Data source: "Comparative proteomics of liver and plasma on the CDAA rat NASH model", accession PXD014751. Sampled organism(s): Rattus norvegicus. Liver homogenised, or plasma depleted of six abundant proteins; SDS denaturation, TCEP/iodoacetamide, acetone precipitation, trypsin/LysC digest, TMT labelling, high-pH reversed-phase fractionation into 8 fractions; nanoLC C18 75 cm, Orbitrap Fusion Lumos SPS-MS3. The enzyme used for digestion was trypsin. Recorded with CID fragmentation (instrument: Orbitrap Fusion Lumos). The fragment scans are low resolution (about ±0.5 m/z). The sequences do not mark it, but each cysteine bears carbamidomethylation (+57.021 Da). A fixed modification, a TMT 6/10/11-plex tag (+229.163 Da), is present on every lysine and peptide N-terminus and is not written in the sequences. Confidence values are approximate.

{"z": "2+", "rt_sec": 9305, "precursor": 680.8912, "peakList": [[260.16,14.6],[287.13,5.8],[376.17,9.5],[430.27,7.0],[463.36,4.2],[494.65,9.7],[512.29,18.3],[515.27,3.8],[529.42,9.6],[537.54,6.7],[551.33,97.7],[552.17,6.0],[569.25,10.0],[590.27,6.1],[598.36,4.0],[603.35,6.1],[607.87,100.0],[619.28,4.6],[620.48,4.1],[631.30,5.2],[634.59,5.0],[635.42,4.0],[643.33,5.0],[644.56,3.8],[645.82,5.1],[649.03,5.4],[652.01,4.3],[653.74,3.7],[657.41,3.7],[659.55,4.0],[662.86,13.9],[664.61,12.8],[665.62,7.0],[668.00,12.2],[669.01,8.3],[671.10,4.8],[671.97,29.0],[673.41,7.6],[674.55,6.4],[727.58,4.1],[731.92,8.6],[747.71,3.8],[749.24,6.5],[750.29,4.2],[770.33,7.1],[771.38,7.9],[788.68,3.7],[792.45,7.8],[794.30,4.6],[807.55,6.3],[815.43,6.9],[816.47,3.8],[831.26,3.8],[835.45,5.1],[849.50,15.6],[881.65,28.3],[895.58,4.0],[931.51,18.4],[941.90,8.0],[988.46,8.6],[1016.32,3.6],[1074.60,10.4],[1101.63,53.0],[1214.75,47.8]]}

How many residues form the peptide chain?
12 residues.

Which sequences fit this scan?
GPQGPPPAGLLQ, probability 99%

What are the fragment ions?
260.16 y2
287.13 b1
430.27 y4
512.29 b3
551.33 b4-H2O
552.17 b4-H2O isotope
569.25 b4
598.36 y6
671.97 precursor-H2O++
792.45 y8
849.50 y9
931.51 b8
988.46 b9
1074.60 y11
1101.63 b10
1214.75 b11

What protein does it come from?
Rano class II histocompatibility antigen, A beta chain (RT1-B, P06341), residues 222 to 233.

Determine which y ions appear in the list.
y2, y4, y6, y8, y9 and y11.

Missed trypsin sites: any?
Missed cleavages: none.

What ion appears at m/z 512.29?
The annotation at m/z 512.29 is b3, which stands for the first 3 residues (GPQ), charge 1+.